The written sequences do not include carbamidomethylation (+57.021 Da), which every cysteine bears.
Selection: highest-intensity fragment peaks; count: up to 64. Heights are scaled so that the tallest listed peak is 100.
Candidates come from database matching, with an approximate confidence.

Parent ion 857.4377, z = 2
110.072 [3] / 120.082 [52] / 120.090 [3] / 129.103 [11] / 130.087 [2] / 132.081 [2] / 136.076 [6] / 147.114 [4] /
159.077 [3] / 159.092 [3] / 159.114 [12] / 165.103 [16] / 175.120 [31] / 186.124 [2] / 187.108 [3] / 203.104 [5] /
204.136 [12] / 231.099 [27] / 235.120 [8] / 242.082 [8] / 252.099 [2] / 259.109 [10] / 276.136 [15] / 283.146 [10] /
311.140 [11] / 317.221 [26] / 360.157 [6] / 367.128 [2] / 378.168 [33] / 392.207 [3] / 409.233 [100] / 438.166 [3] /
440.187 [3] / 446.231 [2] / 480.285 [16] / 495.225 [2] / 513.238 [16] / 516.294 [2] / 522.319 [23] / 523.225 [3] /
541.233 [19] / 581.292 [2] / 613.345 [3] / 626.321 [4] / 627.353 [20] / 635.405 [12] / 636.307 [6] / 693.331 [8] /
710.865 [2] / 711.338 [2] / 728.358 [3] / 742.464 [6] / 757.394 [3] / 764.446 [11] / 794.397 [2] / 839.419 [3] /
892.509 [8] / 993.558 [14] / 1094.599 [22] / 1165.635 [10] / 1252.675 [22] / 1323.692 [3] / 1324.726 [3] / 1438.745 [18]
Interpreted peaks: 110.07: immonium H; 120.08: immonium F; 159.08: int(AS); 175.12: y1; 203.10: int(TT); 235.12: int(PH); 259.11: b2-NH3; 276.14: b2; 392.21: y3-NH3; 409.23: y3; 522.32: y4; 635.41: y5; 710.87: y13-H2O²⁺; 764.45: y6; 892.51: y7; 993.56: y8; 1094.60: y9; 1165.64: y10; 1252.68: y11; 1323.69: y12; 1438.75: y13
Sequence: FQN(deam)ASATTQEIIPHR
Est. probability: 99%
Calculated mass: 1712.8482 Da
Mass error: +7.4 ppm
Matched intensity: 53%
Precursor neutral mass: 1712.861 Da
Stretches of unproven order: F1-Q2, P13-H14

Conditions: The sample was prepared from Homo sapiens. Proteolysis: trypsin. Fragmentation method: HCD.